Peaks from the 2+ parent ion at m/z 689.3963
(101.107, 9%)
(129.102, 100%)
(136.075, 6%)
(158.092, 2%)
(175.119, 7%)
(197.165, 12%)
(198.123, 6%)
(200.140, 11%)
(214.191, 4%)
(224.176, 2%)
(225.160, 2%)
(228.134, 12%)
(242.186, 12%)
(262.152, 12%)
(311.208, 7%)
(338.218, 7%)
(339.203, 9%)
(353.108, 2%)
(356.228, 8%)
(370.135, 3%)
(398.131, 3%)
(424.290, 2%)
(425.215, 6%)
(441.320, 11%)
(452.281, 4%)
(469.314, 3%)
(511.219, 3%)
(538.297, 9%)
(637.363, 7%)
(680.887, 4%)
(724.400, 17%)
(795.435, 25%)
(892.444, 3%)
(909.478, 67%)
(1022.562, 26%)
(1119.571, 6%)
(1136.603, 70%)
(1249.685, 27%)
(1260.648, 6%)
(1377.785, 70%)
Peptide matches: {"KLNINASVLYSR": "almost certain"}
Chemical formula: C61H104N18O18; Protein: Putative transcriptional regulator, AsnC family (NVIE_029960, A0A060HP53); Protein's organism: Nitrososphaera viennensis; Measured neutral mass: 1376.778 Da
Ions assigned:
1136.603 y10
1377.785 precursor
909.478 y8
1249.685 y11
1022.562 y9
795.435 y7
724.400 y6
262.152 y2
228.134 int(LN)
242.186 b2
200.140 int(LN-CO)
441.320 a4
101.107 a1
538.297 y4
339.203 b3-NH3
356.228 b3
637.363 y5
338.218 b3-H2O
175.119 y1
136.075 imm. Y
425.215 y3
1119.571 y10-NH3
452.281 b4-NH3
680.887 precursor-NH3++
214.191 a2
469.314 b4
892.444 y8-NH3
225.160 b2-NH3
224.176 b2-H2O
158.092 y1-NH3

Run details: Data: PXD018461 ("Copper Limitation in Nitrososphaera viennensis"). organism=Nitrososphaera viennensis EN76. Sample details: strain: EN76; material: cells; treatment: copper limitation (TETA chelator); time: 13 days; extract: TRIzol protein extract. Proteins were subjected to digestion with trypsin. For these measurements the instrument was Q Exactive Plus. Processing: isotope clusters collapsed and converted to charge 1; other peaks left as measured.